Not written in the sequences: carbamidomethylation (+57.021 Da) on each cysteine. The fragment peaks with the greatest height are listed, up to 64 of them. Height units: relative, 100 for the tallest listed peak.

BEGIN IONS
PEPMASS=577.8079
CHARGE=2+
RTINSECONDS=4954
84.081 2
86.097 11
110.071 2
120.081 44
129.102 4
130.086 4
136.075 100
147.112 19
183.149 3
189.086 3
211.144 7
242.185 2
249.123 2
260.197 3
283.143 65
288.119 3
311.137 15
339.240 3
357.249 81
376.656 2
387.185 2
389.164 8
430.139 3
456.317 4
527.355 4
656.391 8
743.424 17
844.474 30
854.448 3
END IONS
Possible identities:
  YFTSEAVPLK (confident, 99%)
Modifications: none
Formula: C55H83N11O16
Error: -0.6 ppm
Explained intensity: 98%
Backbone bonds with an ion: 8 of 9
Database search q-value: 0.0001
Protein's organism: Plasmodium berghei
Measured neutral mass: 1153.601 Da
Residues the ladder does not order: Y1-F2
Labelled peaks: 147.112 = y(1), 260.197 = y(2), 357.249 = y(3), 456.317 = y(4), 527.355 = y(5), 656.391 = y(6), 743.424 = y(7), 844.474 = y(8), 311.137 = b(2), 129.102 = y(1)-H2O, 130.086 = y(1)-NH3, 242.185 = y(2)-H2O, 339.240 = y(3)-H2O, 283.143 = a(2), 183.149 = internal PL-CO, 189.086 = internal TS, 211.144 = internal PL, 249.123 = internal FT, 288.119 = internal SEA, 387.185 = internal SEAV, 389.164 = internal TSEA, 84.081 = imm K-NH3, 86.097 = imm L/I, 120.081 = imm F, 136.075 = imm Y

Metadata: For digestion, trypsin was used. What were the spectra measured on? Q Exactive Plus.